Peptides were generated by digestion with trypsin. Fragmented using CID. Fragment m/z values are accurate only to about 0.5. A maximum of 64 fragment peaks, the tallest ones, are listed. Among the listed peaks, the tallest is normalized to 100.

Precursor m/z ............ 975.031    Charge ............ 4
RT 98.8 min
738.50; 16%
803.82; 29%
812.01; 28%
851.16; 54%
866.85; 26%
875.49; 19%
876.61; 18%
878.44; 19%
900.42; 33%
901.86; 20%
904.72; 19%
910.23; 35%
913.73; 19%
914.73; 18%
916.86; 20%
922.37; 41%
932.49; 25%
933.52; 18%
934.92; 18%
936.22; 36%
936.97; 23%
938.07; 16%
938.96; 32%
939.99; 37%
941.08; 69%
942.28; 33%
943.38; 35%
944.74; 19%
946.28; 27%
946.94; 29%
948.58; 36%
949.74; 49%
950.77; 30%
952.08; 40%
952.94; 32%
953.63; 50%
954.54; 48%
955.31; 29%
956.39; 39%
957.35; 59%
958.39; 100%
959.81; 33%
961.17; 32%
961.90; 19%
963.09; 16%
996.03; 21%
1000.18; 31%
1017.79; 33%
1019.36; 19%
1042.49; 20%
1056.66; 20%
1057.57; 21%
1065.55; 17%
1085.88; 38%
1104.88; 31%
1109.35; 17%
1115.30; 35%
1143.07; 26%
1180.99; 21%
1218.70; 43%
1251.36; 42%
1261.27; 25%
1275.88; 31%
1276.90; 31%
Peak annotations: b17^2 949.74, y17^2 943.38, y23^2 1261.27, b8-H2O 932.49, b19^2 1056.66, b8-H2O M+1 933.52, b13^2 738.50
First choice: [Carbamidomethyl]-KASHIQLDSLPEVPLLVDVPC[Carbamidomethyl]LSAQLDDSILNIVK, very low